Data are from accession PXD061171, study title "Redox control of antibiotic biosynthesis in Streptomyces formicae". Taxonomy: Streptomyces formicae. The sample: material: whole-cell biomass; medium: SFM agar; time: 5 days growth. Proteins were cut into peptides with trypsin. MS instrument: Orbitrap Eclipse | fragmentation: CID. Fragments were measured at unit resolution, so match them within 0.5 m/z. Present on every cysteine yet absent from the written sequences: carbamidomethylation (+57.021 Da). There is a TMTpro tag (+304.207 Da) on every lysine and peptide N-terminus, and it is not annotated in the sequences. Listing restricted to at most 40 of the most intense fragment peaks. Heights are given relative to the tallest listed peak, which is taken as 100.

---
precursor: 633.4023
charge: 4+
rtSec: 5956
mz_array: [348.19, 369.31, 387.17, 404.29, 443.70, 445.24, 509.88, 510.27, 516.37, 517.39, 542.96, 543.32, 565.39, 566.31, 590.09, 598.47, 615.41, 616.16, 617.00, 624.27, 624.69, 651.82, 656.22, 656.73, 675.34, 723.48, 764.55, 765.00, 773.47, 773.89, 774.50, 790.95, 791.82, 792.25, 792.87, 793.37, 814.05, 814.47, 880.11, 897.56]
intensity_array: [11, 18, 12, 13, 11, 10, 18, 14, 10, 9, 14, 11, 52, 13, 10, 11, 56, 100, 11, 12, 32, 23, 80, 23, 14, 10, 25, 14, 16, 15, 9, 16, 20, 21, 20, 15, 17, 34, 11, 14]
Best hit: KPAVEVVLTVLHAGGK (prob. 99%)
Mods: only the fixed ones
Molecular formula: C98[13C]21H203N23[15N]6O29
Calculated mass: 2529.5828 Da
Error: -1.1 ppm
Share of listed intensity explained: 27%
Backbone bonds with an ion: 5 of 15
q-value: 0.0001
Protein: DNA gyrase subunit B (gyrB, A0ABY3WC08)
Neutral mass: 2529.580 Da
Order not shown by the fragments: P2-A3, E5-L11, H12-A13, G14-K16
Labelled peaks: 565.39 y3; 773.47 y5; 509.88 y12(3+); 542.96 y13(3+); 897.56 y15(2+); 369.31 b1(2+); 656.22 b13(3+); 566.31 y3 iso1